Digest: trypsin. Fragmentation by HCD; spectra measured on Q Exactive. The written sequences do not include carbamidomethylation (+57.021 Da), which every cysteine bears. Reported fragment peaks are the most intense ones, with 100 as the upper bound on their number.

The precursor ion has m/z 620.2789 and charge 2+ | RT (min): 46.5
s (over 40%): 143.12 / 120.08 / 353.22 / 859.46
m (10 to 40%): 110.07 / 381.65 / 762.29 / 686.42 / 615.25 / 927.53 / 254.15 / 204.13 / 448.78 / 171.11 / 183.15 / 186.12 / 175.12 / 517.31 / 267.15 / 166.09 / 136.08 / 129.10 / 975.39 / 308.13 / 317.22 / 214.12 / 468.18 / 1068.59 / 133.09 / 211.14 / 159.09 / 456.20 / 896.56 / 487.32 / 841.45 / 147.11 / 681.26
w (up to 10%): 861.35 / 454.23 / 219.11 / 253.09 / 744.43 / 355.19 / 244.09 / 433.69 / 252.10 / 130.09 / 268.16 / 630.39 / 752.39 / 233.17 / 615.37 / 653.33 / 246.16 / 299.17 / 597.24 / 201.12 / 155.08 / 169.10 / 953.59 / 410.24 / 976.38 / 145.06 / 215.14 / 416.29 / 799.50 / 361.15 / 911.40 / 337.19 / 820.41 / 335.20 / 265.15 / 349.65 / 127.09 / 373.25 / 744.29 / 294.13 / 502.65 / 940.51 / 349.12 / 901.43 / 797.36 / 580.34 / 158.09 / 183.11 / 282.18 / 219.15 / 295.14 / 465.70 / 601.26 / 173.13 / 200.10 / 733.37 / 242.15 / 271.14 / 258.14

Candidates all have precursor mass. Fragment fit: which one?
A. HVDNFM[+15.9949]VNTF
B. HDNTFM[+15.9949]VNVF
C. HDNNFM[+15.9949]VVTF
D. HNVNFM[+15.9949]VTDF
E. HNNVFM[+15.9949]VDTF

HDNTFM[+15.9949]VNVF, labeled B.

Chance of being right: 99%
Marked peaks: 110.07 [immonium H], 120.08 [immonium F], 166.09 [y1], 253.09 [b2], 265.15 [y2], 308.13 [b5^2+], 349.12 [b3-H2O], 361.15 [internal M[+15.9949]VN], 381.65 [b6^2+], 468.18 [b4], 597.24 [b5-H2O], 615.25 [b5], 762.29 [b6], 797.36 [b7-CH4SO], 861.35 [b7], 911.40 [b8-CH4SO], 975.39 [b8]